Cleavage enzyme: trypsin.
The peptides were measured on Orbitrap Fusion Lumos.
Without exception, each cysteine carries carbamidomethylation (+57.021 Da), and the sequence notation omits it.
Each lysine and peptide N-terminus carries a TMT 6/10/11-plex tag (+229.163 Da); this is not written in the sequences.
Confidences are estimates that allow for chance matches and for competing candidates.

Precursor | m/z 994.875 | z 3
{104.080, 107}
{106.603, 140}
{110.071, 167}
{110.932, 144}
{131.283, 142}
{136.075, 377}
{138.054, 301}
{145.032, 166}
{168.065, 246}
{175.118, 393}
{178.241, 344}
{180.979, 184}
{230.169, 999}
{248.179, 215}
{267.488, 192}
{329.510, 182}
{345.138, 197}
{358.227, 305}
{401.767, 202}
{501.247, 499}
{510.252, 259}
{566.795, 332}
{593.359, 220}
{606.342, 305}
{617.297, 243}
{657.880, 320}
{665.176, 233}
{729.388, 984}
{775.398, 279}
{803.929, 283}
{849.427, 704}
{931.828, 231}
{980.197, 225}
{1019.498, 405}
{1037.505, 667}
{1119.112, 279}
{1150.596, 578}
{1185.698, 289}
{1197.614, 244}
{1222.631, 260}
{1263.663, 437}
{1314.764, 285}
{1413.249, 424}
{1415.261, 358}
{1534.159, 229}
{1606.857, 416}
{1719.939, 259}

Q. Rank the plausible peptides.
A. AGFTQDTSLILYEEVKPNLTER, probability 99%

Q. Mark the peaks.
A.
| m/z | ion |
|---|---|
| 136.075 | imm Y |
| 175.118 | y1 |
| 230.169 | cleaved tag |
| 345.138 | internal TQD |
| 358.227 | b2 |
| 593.359 | y8^2+ |
| 606.342 | b4 |
| 657.880 | y9^2+ |
| 729.388 | y6 |
| 803.929 | y11^2+ |
| 849.427 | b6 |
| 1019.498 | b8-H2O |
| 1037.505 | b8 |
| 1119.112 | b16-NH3^2+ |
| 1150.596 | b9 |
| 1263.663 | b10 |
| 1606.857 | y11 |
| 1719.939 | y12 |

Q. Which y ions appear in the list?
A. y1, y6, y8, y9, y11 and y12.

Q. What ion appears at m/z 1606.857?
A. The signal at m/z 1606.857 corresponds to y11, namely the last 11 residues (YEEVKPNLTER), charge 1+.

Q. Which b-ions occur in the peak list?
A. b2, b4, b6, b8, b9 and b10.

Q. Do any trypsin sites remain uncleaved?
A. No missed sites.